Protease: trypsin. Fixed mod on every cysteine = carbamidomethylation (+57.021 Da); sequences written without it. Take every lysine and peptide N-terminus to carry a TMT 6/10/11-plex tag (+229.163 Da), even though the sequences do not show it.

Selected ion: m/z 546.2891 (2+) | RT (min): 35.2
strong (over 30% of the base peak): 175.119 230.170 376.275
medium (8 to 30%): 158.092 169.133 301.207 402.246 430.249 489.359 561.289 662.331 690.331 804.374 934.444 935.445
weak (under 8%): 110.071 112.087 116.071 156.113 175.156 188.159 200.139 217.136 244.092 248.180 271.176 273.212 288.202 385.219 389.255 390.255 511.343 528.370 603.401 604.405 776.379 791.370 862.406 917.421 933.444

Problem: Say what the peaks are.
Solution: y1 at 175.12, y2 at 288.20, y3 at 402.25, y5 at 662.33, y6 at 791.37, b1 at 301.21, b2 at 430.25, b3 at 561.29, b4 at 690.33, b5 at 804.37, y1-17 at 158.09, y2-17 at 271.18, y3-17 at 385.22, a1 at 273.21, a5 at 776.38, R-17 immonium at 112.09, whole tag at 230.17

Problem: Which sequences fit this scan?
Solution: AEMENLR (firm)

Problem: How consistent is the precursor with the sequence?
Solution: theoretical_mz=546.2895; error=-0.7 ppm.

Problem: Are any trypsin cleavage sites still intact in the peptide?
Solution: No, none.

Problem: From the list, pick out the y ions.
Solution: y1, y2, y3, y5 and y6.

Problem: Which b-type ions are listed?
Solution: b1, b2, b3, b4 and b5.